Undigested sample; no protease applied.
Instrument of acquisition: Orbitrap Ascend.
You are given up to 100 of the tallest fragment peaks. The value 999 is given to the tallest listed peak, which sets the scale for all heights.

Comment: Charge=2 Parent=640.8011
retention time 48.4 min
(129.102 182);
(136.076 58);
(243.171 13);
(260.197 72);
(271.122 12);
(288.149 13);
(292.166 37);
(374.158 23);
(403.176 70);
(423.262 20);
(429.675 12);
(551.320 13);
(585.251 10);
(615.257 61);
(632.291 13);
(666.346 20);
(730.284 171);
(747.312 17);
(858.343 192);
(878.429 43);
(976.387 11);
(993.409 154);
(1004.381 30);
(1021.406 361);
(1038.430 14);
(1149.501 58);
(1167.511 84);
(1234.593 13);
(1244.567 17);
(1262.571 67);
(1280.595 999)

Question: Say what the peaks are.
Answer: 136.076 immonium Y, 243.171 y2-NH3, 260.197 y2, 271.122 b2-NH3, 288.149 b2, 292.166 internal YK, 403.176 b3, 423.262 y3, 429.675 b7 2+, 551.320 y4, 615.257 b5, 632.291 prec-NH3 2+, 666.346 y5, 730.284 b6, 858.343 b7, 878.429 y7, 993.409 a8, 1004.381 b8-NH3, 1021.406 b8, 1149.501 b9, 1280.595 prec

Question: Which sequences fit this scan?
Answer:
* MRDPDDQYKL: high, 99%